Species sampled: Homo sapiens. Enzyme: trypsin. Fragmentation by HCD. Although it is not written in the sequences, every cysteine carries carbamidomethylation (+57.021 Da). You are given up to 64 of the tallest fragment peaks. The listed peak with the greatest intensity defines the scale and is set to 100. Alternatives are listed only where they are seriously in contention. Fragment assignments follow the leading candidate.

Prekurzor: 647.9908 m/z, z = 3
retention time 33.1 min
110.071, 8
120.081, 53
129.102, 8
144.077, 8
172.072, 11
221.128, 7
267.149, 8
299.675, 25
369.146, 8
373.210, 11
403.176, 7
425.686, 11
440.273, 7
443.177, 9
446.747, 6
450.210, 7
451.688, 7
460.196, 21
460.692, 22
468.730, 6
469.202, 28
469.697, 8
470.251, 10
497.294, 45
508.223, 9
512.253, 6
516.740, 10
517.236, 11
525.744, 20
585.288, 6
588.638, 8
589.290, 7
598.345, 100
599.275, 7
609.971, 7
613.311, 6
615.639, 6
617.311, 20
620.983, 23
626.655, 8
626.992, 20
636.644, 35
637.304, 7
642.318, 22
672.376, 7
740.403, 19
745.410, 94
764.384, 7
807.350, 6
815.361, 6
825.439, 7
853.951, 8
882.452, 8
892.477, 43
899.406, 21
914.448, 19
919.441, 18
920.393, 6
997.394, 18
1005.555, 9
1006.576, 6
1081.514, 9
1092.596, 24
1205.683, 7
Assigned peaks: [(110.071, "Imm-H"), (120.081, "Imm-F"), (129.102, "y1-18"), (144.077, "a2"), (172.072, "b2"), (299.675, "y5^2"), (369.146, "b7^2"), (373.210, "y6^2"), (425.686, "b8^2"), (440.273, "y3"), (446.747, "y7^2"), (460.196, "b9-18^2"), (460.692, "b9-17^2"), (469.202, "b9^2"), (497.294, "y4"), (516.740, "b10-18^2"), (517.236, "b10-17^2"), (525.744, "b10^2"), (598.345, "y5"), (599.275, "b11^2"), (609.971, "y16^3"), (626.655, "precursor-64^3"), (642.318, "precursor-17^3"), (740.403, "y12^2"), (745.410, "y6"), (892.477, "y7"), (914.448, "y16^2"), (1005.555, "y8"), (1092.596, "y9"), (1205.683, "y10")]
ID: NGGSM[Oxidation]HHLSLFFTGHRK (99%)
Explained intensity: 66%
Backbone bonds with an ion: 11 of 16
Source protein: Regulator of G-protein signaling 3 (RGS3, P49796)
Position in protein: 989-1005
Organism: Homo sapiens
Measured neutral mass: 1940.951 Da
Order taken from the database: G3-M5, H15-K17